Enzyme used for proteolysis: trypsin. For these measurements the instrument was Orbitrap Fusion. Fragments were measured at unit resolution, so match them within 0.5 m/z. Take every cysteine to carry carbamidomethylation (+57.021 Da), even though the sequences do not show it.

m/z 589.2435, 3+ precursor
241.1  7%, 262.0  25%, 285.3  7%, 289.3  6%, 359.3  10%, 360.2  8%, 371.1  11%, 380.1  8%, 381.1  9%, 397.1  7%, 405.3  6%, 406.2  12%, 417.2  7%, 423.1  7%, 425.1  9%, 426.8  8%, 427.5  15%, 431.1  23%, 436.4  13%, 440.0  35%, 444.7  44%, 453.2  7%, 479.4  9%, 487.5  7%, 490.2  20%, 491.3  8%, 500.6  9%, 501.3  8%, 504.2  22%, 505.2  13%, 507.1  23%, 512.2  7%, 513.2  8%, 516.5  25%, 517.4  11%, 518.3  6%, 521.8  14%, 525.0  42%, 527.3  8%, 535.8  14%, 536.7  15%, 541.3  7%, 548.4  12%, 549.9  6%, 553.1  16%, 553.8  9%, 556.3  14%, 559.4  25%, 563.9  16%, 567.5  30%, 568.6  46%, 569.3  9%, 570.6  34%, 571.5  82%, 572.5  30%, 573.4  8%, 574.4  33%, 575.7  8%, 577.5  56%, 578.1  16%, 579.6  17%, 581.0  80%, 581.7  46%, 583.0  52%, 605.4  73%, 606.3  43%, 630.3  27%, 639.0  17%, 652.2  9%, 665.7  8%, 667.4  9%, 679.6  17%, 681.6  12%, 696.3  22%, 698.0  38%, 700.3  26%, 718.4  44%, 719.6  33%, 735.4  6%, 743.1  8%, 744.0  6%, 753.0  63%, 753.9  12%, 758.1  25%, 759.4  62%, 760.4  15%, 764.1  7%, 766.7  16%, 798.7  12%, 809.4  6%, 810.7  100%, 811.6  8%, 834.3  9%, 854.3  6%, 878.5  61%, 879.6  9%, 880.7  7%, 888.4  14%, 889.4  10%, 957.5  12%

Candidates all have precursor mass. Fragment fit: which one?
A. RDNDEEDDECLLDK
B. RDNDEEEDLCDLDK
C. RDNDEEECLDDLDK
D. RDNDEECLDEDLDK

C (RDNDEEECLDDLDK). Matched b and y ions by option: 11 for A, 16 for B, 21 for C and 14 for D.

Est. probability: 0.99
Peak annotations:
605.4,y5
718.4,y6
878.5,y7
440.0,y7++
504.2,y8++
568.6,y9++
501.3,b4
630.3,b5
759.4,b6
888.4,b7
444.7,b7++
525.0,b8++
639.0,b10++
696.3,b11++
753.0,b12++
810.7,b13++
760.4,b6 M+1
879.6,y7 M+1